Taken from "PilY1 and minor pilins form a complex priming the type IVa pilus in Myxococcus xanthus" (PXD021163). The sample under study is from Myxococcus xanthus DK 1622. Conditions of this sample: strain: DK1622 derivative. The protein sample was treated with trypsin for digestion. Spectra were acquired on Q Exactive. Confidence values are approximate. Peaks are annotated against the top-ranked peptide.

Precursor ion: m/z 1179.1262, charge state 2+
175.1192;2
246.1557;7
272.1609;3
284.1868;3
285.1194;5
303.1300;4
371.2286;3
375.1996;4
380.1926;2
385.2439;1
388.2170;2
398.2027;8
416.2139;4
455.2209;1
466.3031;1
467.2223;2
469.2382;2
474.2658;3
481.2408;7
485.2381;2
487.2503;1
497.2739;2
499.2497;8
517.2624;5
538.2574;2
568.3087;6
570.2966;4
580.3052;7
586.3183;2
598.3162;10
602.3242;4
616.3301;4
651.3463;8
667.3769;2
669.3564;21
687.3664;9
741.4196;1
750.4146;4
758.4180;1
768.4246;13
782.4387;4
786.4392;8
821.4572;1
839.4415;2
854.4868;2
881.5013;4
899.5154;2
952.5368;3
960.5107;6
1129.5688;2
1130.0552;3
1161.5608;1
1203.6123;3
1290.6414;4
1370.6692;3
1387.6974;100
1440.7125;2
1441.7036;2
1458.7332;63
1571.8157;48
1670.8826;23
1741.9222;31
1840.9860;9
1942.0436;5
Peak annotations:
| m/z | ion |
|---|---|
| 175.1192 | y1 |
| 246.1557 | y2 |
| 272.1609 | TVA internal |
| 285.1194 | b4-H2O |
| 303.1300 | b4 |
| 371.2286 | TVAV internal |
| 375.1996 | y3 |
| 385.2439 | LTVA internal |
| 388.2170 | a5 |
| 398.2027 | b5-H2O |
| 416.2139 | b5 |
| 474.2658 | y4 |
| 499.2497 | b6-H2O |
| 517.2624 | b6 |
| 598.3162 | b7-H2O |
| 602.3242 | y5 |
| 616.3301 | b7 |
| 669.3564 | b8-H2O |
| 687.3664 | b8 |
| 768.4246 | b9-H2O |
| 786.4392 | b9 |
| 881.5013 | b10-H2O |
| 899.5154 | b10 |
| 952.5368 | b11-H2O |
| 960.5107 | y9 |
| 1129.5688 | y10-NH3 |
| 1203.6123 | y11 |
| 1290.6414 | y12 |
| 1370.6692 | y13-NH3 |
| 1387.6974 | y13 |
| 1440.7125 | y14-H2O |
| 1441.7036 | y14-NH3 |
| 1458.7332 | y14 |
| 1571.8157 | y15 |
| 1670.8826 | y16 |
| 1741.9222 | y17 |
| 1840.9860 | y18 |
| 1942.0436 | y19 |
Leading candidate: TGGSLTVAVIAPSGWGSTIQVEAR, 99%
Modifications: none
Molecular formula: C103H169N29O34
Error: -0.4 ppm
Protein match: Lipoprotein (MXAN_6658, Q1CXU8)